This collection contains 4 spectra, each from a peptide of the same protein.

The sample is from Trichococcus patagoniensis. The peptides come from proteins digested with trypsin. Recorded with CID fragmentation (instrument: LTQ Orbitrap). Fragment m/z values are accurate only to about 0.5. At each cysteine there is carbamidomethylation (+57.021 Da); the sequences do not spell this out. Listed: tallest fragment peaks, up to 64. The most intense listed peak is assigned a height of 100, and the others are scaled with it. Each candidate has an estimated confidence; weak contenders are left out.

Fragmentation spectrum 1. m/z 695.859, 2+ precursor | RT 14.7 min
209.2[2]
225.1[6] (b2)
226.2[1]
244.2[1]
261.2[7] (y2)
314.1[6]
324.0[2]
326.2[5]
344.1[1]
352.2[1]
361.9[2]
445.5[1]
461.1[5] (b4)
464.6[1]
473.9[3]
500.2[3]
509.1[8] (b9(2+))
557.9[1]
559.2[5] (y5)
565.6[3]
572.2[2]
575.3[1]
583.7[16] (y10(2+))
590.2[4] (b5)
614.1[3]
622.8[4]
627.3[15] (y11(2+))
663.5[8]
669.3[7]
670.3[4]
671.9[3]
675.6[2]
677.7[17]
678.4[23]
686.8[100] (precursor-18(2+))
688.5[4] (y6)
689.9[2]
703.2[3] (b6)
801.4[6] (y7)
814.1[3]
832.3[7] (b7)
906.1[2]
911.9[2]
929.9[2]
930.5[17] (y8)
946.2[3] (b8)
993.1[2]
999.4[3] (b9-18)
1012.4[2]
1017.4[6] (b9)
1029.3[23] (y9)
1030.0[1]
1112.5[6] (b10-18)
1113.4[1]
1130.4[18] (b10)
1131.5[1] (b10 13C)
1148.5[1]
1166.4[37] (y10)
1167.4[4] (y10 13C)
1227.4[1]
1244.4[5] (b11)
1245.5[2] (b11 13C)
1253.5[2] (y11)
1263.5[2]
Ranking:
* HSHVEIENAINK 99%

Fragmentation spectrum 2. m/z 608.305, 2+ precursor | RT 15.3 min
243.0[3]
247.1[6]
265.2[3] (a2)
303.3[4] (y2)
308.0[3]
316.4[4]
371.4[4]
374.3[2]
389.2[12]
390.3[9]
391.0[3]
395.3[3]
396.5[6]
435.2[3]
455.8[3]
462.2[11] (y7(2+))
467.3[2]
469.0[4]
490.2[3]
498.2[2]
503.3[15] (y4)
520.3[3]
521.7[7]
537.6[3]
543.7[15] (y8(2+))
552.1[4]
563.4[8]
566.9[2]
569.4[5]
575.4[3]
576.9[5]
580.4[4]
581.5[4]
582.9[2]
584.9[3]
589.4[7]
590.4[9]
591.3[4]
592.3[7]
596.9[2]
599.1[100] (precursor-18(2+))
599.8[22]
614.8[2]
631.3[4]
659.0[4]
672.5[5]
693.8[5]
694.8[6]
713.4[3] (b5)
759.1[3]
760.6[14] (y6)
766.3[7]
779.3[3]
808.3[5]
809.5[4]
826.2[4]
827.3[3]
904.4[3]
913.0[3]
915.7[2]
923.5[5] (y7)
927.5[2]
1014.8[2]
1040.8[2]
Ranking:
* EYYEKISQR 99%

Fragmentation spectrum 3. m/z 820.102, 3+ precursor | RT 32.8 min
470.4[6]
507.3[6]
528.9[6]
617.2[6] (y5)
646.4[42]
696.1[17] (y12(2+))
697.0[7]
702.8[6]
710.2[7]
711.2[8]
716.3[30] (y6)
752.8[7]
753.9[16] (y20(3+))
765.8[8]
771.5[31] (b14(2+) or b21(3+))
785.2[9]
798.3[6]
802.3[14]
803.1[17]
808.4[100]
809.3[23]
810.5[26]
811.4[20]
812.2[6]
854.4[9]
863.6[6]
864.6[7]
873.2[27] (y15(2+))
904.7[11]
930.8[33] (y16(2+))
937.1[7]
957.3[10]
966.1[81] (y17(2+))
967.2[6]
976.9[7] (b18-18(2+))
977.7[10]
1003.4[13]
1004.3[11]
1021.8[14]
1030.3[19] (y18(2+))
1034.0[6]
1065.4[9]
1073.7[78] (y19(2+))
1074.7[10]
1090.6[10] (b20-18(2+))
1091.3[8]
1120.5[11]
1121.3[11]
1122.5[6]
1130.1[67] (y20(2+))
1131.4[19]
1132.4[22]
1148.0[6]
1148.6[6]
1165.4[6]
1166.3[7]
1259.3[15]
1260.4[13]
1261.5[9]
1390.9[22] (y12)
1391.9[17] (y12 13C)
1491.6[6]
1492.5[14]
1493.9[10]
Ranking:
* QAISQADQLIDETKNSVEKVNK 99%

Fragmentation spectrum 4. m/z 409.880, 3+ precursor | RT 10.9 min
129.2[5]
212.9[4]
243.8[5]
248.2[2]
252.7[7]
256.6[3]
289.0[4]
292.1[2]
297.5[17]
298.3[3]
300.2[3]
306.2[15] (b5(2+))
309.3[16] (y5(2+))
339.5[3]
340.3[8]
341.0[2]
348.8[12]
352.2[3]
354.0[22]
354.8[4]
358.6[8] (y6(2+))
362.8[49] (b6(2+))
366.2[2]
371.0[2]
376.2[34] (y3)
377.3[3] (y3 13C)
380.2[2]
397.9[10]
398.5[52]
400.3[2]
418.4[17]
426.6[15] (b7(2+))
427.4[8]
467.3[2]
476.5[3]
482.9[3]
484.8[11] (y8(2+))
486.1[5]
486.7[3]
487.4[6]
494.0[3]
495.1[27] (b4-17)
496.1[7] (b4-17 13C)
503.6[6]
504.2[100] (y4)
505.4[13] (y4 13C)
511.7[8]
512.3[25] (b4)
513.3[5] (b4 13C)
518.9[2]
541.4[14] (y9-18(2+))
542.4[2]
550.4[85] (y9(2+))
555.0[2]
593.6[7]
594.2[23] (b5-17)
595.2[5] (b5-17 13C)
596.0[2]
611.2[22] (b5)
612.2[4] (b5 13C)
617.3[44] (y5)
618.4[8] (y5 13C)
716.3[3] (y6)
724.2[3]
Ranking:
* KMDHVLQSNR 99%

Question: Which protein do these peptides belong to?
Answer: Septation ring formation regulator EzrA (ezrA, A0A2T5IR57).

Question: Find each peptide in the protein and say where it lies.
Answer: QAISQADQLIDETKNSVEKVNK (106-127), KMDHVLQSNR (319-328), EYYEKISQR (384-392), HSHVEIENAINK (515-526).

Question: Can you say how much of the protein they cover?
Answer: A total of 53 of 572 residues (9%).